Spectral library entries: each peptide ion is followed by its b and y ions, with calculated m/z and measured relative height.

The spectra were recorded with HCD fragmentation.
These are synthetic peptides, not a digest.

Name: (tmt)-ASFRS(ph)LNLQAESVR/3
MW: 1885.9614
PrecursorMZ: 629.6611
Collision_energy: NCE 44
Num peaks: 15
175.119 100 y1
274.187 5 y2
301.207 24 b1
346.208 20 b4++
361.219 27 y3
388.239 28 b2
490.262 10 y4
535.308 18 b3
543.271 6 b7++
561.299 22 y5
599.813 5 b8++
689.358 18 y6
802.442 10 y7
916.485 11 y8
1029.569 6 y9

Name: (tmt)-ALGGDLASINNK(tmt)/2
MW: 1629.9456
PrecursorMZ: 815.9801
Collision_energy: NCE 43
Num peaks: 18
301.207 97 b1
376.276 30 y1
414.291 33 b2
471.313 15 b3
490.319 25 y2
528.334 10 b4
604.362 26 y3
643.361 100 b5
717.446 9 y4
756.445 27 b6
804.478 15 y5
827.482 25 b7
875.515 9 y6
914.514 21 b8
988.599 6 y7
1027.599 3 b9
1141.641 2 b10
1217.669 2 y10

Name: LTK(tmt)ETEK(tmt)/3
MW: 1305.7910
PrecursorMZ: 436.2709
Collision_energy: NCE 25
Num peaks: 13
215.139 23 b2
303.687 10 y3++
351.223 10 b4++
376.276 59 y1
401.747 9 b5++
466.269 4 b6++
505.318 95 y2
546.837 100 y5++
572.397 17 b3
597.361 59 y6++
606.366 53 y3
701.440 11 b4
735.409 16 y4

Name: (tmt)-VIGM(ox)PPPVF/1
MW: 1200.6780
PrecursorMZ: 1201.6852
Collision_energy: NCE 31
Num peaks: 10
265.155 1 y2
329.239 18 b1
362.207 9 y3
442.323 17 b2
459.260 50 y4
499.344 40 b3
556.313 100 y5
646.380 79 b4
743.432 8 b5
1036.606 3 b8

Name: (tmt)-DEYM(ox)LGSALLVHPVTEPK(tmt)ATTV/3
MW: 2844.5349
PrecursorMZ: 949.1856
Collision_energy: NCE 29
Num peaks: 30
110.071 36 imm. H
345.197 5 b1
474.240 5 b2
587.848 2 y9++
636.374 25 y10++
704.904 41 y11++
754.438 7 y12++
784.339 6 b4
787.908 59 b12++
810.980 4 y13++
836.434 2 b13++
845.529 36 y6
867.522 2 y14++
885.969 6 b14++
897.423 4 b5
936.492 3 b15++
954.444 3 b6
974.572 9 y7
1001.014 8 b16++
1031.609 2 y18++
1075.620 15 y8
1112.513 15 b8
1174.688 8 y9
1225.597 13 b9
1271.741 100 y10
1338.681 16 b10
1408.800 12 y11
1437.750 31 b11
1507.868 3 y12
1574.809 3 b12

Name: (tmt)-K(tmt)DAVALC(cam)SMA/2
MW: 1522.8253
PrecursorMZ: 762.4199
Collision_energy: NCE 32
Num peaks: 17
221.095 10 y2
308.127 3 y3
468.158 7 y4
472.302 100 b5++
528.845 72 b6++
581.242 1 y5
587.428 5 b1
608.860 76 b7++
652.376 66 b8++
702.455 13 b2
717.896 13 b9++
773.492 9 b3
872.561 14 b4
943.598 20 b5
1056.682 14 b6
1216.712 3 b7
1303.744 2 b8

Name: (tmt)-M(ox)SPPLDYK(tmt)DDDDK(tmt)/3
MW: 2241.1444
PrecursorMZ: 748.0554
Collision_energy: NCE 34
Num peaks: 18
376.276 47 y1
377.206 14 b1
464.238 14 b2
491.303 30 y2
597.324 7 y6++
606.330 21 y3
678.856 100 y7++
703.891 5 b8++
721.357 19 y4
736.369 5 y8++
761.405 7 b9++
818.918 7 b10++
836.383 9 y5
841.438 12 y10++
876.432 5 b11++
886.454 9 b6
889.964 51 y11++
933.480 19 y12++

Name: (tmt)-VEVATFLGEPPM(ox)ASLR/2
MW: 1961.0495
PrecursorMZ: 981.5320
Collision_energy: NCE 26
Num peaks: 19
175.119 5 y1
329.239 10 b1
458.281 11 b2
557.350 13 b3
628.387 15 b4
729.434 12 b5
787.413 84 y7
876.503 18 b6
916.456 6 y8
973.477 36 y9
989.587 40 b7
1046.608 11 b8
1086.561 13 y10
1175.651 100 b9
1233.630 8 y11
1334.677 10 y12
1405.714 15 y13
1504.783 10 y14
1633.825 12 y15